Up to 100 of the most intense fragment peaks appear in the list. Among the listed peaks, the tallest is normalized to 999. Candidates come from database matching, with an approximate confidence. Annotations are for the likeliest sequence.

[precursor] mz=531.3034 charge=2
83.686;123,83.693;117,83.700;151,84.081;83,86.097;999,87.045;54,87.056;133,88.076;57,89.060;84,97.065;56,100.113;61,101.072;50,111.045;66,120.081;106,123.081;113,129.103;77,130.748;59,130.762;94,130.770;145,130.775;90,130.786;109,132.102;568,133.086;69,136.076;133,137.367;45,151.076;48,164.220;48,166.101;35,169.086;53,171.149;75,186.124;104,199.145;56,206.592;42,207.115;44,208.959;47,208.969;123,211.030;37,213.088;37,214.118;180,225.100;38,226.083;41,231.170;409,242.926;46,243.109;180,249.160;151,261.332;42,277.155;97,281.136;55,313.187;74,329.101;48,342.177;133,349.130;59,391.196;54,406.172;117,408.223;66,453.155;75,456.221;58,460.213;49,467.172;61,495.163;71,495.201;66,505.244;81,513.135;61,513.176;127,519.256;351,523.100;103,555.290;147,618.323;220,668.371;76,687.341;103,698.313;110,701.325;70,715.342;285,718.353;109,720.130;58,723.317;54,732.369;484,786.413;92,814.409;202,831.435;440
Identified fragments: 86.097 -> imm L/I, 87.056 -> imm N, 101.072 -> imm Q, 132.102 -> y1, 136.076 -> imm Y, 171.149 -> internal VV-CO, 186.124 -> internal VN-CO, 199.145 -> internal VV, 214.118 -> internal VN, 231.170 -> y2, 243.109 -> internal NQ, 249.160 -> a2, 277.155 -> b2, 313.187 -> internal VNV, 342.177 -> internal NQV, 391.196 -> b3, 406.172 -> internal YNQ, 456.221 -> internal NQVN, 505.244 -> internal YNQV, 519.256 -> b4, 618.323 -> b5, 715.342 -> b6-NH3, 732.369 -> b6, 814.409 -> b7-NH3, 831.435 -> b7
Candidate: IYNQVNVVL
Confidence in the match: near certain, 99%
Elemental formula: C49H80N12O14
Precursor error: +0.5 ppm
Intensity explained: 58%
Bonds covered: 7 of 8
Protein match: CYFIP-related Rac1 interactor B (CYRIB, Q9NUQ9)
Residues: 35-43
Species: Homo sapiens
Precursor neutral mass: 1060.592 Da

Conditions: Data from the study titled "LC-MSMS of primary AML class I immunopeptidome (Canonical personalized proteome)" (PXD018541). Source species: Homo sapiens. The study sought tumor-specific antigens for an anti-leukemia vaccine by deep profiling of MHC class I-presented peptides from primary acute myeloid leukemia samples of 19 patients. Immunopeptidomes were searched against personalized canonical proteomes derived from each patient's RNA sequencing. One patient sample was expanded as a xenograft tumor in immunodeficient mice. The sample: material: leukemic blasts; clinical group: acute myeloid leukemia; extract: MHC class I peptides. Note that the peptides were measured with no protease digestion. Data were collected on Q Exactive HF.